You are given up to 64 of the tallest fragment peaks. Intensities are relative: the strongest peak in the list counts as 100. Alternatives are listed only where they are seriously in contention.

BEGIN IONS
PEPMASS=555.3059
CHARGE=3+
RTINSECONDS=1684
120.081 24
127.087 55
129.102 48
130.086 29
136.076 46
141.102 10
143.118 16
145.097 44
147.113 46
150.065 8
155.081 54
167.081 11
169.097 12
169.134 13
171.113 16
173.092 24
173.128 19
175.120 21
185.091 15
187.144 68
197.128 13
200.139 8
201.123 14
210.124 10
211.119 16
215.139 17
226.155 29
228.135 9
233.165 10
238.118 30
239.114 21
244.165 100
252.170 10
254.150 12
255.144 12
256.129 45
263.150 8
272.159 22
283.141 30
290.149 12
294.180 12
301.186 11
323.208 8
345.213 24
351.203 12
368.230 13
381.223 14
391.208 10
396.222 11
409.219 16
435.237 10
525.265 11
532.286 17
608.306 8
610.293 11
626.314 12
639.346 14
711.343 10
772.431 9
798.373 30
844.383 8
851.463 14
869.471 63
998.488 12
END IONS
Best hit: ATTLGLTHPANIETPK (0.90)
PTMs: none | Calculated mass: 1662.8941 Da | Share of listed intensity explained: 47% | Backbone bonds with an ion: 6 of 15 | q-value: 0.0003
What each peak is: 129.102 y1-H2O, 130.086 y1-NH3, 145.097 a2, 147.113 y1, 155.081 b2-H2O, 173.092 b2, 226.155 y2-H2O, 244.165 y2, 254.150 int(TLG-H2O), 256.129 b3-H2O, 272.159 int(TLG), 283.141 int(PAN), 345.213 y3, 396.222 int(PANI), 435.237 y8^2+, 525.265 int(PANIE), 626.314 int(PANIET), 639.346 y12^2+, 851.463 y8-H2O, 869.471 y8
Apparently also in the isolation window: ISISTSGGSFR/2 at m/z 556.29, with 175.120 y1, 201.123 b2, 409.219 y3, 610.293 y6, 711.343 y7, 798.373 y8, 998.488 y10

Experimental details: Digestion protease: trypsin. MS2 fragmentation method: HCD.